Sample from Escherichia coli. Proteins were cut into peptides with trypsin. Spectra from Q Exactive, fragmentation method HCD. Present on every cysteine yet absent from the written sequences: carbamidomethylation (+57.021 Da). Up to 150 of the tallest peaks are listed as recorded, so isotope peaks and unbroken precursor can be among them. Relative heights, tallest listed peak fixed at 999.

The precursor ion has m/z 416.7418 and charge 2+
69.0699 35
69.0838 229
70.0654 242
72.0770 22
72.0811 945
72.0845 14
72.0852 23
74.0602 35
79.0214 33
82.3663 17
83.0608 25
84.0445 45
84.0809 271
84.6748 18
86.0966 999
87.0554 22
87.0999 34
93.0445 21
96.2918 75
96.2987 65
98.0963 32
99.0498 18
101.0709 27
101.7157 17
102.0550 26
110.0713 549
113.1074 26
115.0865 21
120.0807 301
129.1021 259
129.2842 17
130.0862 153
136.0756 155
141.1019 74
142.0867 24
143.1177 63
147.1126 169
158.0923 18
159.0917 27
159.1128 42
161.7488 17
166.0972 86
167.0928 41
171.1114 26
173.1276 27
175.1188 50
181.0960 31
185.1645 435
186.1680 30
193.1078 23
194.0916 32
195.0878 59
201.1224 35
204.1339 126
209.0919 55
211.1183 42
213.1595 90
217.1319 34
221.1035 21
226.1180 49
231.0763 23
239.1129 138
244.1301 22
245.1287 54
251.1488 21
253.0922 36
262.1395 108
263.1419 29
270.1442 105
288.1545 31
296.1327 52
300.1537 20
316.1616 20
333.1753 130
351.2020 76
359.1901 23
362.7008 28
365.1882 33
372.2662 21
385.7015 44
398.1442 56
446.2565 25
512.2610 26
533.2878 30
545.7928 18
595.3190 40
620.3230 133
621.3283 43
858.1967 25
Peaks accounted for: 147.1126 -> y1 | 262.1395 -> y2 | 333.1753 -> y3 | 446.2565 -> y4 | 533.2878 -> y5 | 620.3230 -> y6 | 213.1595 -> b2 | 129.1021 -> y1-H2O | 130.0862 -> y1-NH3 | 244.1301 -> y2-H2O | 185.1645 -> a2 | 173.1276 -> internal-LS-CO | 201.1224 -> internal-LS | 270.1442 -> internal-LSS-H2O | 288.1545 -> internal-LSS | 300.1537 -> internal-IAD | 359.1901 -> internal-SSIA | 72.0811 -> immonium V | 84.0809 -> immonium K-NH3 | 86.0966 -> immonium L/I | 87.0999 -> immonium L/I+i | 186.1680 -> a2+i | 263.1419 -> y2+i | 621.3283 -> y6+i
Proposed sequence: VLSSIADK [99%]
Mass error: -1.4 ppm
Share of listed intensity explained: 52%
Organism: Escherichia coli
Neutral mass: 831.469 Da
Residues whose order the peaks leave open: V1-L2